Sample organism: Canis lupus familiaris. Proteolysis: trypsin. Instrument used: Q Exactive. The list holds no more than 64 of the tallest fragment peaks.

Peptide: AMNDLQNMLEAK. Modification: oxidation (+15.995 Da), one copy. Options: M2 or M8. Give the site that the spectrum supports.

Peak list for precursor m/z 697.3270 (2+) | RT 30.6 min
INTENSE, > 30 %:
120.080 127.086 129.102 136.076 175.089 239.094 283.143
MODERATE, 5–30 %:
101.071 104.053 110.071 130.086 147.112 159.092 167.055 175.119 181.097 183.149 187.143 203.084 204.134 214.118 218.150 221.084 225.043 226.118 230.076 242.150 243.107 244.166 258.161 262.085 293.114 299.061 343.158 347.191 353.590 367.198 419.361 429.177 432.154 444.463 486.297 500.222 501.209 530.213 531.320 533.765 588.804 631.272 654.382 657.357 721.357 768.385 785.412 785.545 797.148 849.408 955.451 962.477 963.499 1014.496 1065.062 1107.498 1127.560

Compatible with b2 at 203.084, b4 at 432.154 and y6 at 721.357: M8. Not compatible: M2. Modified at M8: AMNDLQNM[Oxidation]LEAK.

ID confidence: very strong, 99%
Fragment assignments:
  129.10 y1-H2O
  175.09 a2
  147.11 y1
  721.36 y6
  218.15 y2
  203.08 b2
  1127.56 y10-CH4SO
  104.05 imm(M)
  130.09 y1-NH3
  657.36 y6-CH4SO
  101.07 imm(Q)
  785.41 y7-CH4SO
  347.19 y3
  432.15 b4
  849.41 y7